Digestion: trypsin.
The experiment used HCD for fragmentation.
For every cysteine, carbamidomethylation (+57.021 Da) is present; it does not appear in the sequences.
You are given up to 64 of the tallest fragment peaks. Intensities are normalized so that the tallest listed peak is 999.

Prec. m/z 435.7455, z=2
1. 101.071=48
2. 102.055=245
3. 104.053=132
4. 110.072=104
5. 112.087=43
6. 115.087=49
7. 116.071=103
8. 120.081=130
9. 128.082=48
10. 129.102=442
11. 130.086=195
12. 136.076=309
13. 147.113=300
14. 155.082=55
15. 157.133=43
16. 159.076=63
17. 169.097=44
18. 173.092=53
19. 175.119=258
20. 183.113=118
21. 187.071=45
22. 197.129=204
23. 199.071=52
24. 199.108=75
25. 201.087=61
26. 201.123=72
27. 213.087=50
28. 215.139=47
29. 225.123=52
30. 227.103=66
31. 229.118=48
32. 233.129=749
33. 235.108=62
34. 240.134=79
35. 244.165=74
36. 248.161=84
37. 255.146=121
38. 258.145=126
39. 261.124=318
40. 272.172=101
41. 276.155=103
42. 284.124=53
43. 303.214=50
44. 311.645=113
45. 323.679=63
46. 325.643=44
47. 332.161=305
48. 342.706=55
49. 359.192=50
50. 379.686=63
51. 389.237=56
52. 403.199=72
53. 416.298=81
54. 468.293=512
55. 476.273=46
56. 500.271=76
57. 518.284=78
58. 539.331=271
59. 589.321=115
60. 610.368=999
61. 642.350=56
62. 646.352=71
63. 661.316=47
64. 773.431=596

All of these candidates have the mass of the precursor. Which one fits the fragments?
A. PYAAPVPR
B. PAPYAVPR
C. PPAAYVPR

A
Match counts for b and y ions: 9 for A, 4 for B and 3 for C.

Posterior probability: 0.99
Ions assigned:
112.087: R-17 immonium
136.076: Y immonium
169.097: int(AP)
175.119: y1
197.129: int(PV)
233.129: a2
235.108: int(YA)
240.134: int(AAP)
255.146: y2-17
261.124: b2
272.172: y2
332.161: b3
403.199: b4
468.293: y4
539.331: y5
610.368: y6
773.431: y7